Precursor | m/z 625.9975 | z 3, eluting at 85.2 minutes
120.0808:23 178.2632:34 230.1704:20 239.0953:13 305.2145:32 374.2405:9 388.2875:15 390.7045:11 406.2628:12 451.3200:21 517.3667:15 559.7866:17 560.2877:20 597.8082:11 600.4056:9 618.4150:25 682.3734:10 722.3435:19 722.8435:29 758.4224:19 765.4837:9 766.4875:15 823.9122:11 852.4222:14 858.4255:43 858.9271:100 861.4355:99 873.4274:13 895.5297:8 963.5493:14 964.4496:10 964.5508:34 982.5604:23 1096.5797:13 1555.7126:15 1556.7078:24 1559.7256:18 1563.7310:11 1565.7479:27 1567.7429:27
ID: [+304.2071]-TFESLVDFC[+57.0215]K[+304.2071] plus a sodium ion in place of a proton (+21.982 Da), site not determined - low
Neutral mass: 1874.971 Da
Peak annotations: F immonium (120.0808) | cleaved tag (305.2145) | b1 (406.2628) | y1 (451.3200) | y7++ (597.8082) | b3 (682.3734) | y3 (758.4224) | b6-H2O (963.5493)

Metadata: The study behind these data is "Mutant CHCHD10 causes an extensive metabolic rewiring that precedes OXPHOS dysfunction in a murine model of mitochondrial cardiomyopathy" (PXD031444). The sample was obtained from Mus musculus. Experimental condition: material: heart. Digestion protease: trypsin. Spectra from Orbitrap Fusion Lumos, fragmentation method HCD.